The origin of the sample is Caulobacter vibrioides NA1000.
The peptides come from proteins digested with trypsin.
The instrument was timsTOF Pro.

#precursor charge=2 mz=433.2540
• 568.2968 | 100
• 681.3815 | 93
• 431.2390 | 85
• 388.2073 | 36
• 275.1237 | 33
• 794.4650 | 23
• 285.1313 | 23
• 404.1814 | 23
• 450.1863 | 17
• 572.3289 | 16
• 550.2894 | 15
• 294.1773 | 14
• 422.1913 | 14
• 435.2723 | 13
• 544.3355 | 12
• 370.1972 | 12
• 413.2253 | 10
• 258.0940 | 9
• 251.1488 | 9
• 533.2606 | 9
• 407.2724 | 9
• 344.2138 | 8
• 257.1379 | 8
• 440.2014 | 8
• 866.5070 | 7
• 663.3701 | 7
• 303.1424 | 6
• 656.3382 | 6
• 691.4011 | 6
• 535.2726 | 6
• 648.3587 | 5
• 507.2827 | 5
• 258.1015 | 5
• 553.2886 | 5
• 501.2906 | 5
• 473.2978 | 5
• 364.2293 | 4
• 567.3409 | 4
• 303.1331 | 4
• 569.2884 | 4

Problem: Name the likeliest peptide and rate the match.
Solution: ALIHHFK
Confidence: 0.99
Competing matches: none in contention

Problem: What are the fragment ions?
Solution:
568.2968  y4+
681.3815  y5+
431.2390  y3+
388.2073  int IHH
275.1237  int HH
794.4650  y6+
285.1313  int HF
572.3289  b5+
550.2894  y4-H2O+
294.1773  y2+
422.1913  int HHF
435.2723  b4+
544.3355  a5+
413.2253  y3-H2O+
251.1488  int IH
407.2724  a4+
257.1379  int HF-CO
535.2726  int IHHF
501.2906  int LIHH

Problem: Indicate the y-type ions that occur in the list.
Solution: y2, y3, y4, y5 and y6.

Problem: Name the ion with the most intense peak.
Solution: What appears at m/z 568.2968 is y4+, namely the last 4 residues (HHFK), charge 1+.